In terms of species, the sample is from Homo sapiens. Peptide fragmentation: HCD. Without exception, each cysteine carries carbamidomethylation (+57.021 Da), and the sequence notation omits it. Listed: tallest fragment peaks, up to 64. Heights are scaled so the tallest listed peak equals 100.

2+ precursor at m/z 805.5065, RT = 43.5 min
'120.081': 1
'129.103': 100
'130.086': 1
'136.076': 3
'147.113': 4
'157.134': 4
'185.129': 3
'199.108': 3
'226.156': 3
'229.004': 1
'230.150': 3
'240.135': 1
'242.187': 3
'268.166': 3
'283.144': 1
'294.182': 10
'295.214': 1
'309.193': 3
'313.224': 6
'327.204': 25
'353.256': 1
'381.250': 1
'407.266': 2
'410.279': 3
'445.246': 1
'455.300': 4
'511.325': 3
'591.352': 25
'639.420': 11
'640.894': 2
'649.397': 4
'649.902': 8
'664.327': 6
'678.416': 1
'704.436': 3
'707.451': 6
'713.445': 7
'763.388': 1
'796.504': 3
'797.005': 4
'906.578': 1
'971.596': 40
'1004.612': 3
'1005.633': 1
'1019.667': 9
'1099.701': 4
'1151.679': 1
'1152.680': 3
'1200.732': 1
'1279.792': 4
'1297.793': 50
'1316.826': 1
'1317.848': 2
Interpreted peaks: 147.113: y1+, 294.182: y2+, 407.266: y3+, 591.352: y5+, 704.436: y6+, 971.596: y9+, 1099.701: y10+, 1200.732: y11+, 1297.793: y12+, 649.397: y12++, 713.445: y13++, 185.129: b2+, 313.224: b3+, 410.279: b4+, 511.325: b5+, 639.420: b6+, 906.578: b9+, 1019.667: b10+, 1316.826: b13+, 129.103: y1-H2O+, 130.086: y1-NH3+, 1279.792: y12-H2O+, 295.214: b3-H2O+, 157.134: a2+, 796.504: prec-H2O++, 199.108: internal-PT, 226.156: internal-KP, 230.150: internal-TK, 242.187: internal-LK, 268.166: internal-PGL, 309.193: internal-KPT-H2O, 327.204: internal-KPT, 381.250: internal-PGLL, 445.246: internal-PSLF, 455.300: internal-KPTK, 120.081: imm. F, 797.005: prec-H2O++ isotope
Peptide call: ALKPTKPGLLPSLFK
Estimated confidence: confident
PTMs: none
Matched intensity: 89%
Bonds covered: 10 of 14
From protein: Protein Z-dependent protease inhibitor (SERPINA10, Q9UK55)
Measured neutral mass: 1608.998 Da